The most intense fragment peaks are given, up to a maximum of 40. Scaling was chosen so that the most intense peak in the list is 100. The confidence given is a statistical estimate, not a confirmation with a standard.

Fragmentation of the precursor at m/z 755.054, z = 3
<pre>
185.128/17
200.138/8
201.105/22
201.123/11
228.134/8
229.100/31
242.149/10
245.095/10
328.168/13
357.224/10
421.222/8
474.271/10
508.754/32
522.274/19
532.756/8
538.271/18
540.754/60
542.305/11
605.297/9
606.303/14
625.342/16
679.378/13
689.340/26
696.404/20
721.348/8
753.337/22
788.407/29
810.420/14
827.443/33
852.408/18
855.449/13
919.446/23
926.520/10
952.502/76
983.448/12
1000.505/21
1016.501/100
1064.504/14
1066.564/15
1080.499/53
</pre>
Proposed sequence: LAGLLNNMVASVPMVM[+15.9949]NAVM[+15.9949]R
How sure: high
Modifications: oxidation on M16 and oxidation on M20 | Chemical formula: C95H167N27O28S4 | Calculated monoisotopic mass: 2262.1357 Da | Bond coverage: 11 of 20 | Organism: Chlorobaculum tepidum | Order not shown by the fragments: L1-A2, L4-N7, A10-V12, N17-A18, V19-R21
Explained peaks: [(185.128, "b2"), (242.149, "b3"), (328.168, "int VPM"), (357.224, "y3-CH4SO"), (421.222, "y3"), (508.754, "y9-CH4SO^2"), (540.754, "y9^2"), (542.305, "y5-CH4SO"), (606.303, "y5"), (679.378, "b7-NH3"), (689.340, "y6-CH4SO"), (696.404, "b7"), (753.337, "y6"), (788.407, "y7-CH4SO"), (810.420, "b8-NH3"), (827.443, "b8"), (852.408, "y7"), (919.446, "y8-CH4SO"), (926.520, "b9"), (983.448, "y8"), (1016.501, "y9-CH4SO"), (1066.564, "b11-H2O"), (1080.499, "y9")]

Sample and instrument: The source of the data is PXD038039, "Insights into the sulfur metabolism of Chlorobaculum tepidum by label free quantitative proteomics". The sample under study is from Chlorobaculum tepidum TLS. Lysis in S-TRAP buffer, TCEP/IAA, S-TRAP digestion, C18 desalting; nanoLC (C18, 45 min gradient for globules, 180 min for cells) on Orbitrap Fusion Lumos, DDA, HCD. Conditions of this sample: material: whole cell lysate; time: 20 hours post incubation. The sample was digested using trypsin. Frag. method: HCD.